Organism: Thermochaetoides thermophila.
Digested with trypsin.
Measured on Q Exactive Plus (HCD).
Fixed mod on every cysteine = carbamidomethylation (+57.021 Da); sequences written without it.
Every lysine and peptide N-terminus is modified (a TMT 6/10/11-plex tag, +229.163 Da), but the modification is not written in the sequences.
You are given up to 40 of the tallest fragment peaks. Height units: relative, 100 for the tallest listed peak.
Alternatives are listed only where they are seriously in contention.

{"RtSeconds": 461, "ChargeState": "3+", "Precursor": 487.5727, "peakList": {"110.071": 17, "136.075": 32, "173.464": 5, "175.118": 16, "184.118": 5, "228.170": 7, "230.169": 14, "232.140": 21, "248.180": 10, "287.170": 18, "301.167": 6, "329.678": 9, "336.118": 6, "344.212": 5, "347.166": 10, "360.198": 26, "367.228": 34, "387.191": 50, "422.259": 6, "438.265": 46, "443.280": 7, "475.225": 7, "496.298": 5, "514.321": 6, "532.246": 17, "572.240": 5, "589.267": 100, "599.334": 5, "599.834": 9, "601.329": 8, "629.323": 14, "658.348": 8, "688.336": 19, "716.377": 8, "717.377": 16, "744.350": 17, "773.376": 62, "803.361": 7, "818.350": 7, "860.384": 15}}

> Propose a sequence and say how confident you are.
HAYGDVGGDANR
Match confidence: 0.99

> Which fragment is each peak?
110.071 (immonium H); 136.075 (immonium Y); 175.118 (y(1)); 184.118 (b(1)^2); 230.169 (whole tag); 301.167 (b(3)^2); 329.678 (b(4)^2); 336.118 (int(YGD)); 360.198 (y(3)); 367.228 (b(1)); 387.191 (b(5)^2); 438.265 (b(2)); 475.225 (y(4)); 532.246 (y(5)); 572.240 (y(6)-NH3); 589.267 (y(6)); 601.329 (b(3)); 658.348 (b(4)); 688.336 (y(7)); 773.376 (b(5)); 803.361 (y(8)); 860.384 (y(9))

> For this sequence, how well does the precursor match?
Since the calculated m/z is 487.5742, the error works out to -3.0 ppm.

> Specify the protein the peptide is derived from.
DNA primase large subunit (CTHT_0068380, G0SH20, Chaetomium thermophilum), residues 369 to 380.

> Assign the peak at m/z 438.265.
That's b(2) at m/z 438.265, in other words the first 2 residues (HA), charge 1+.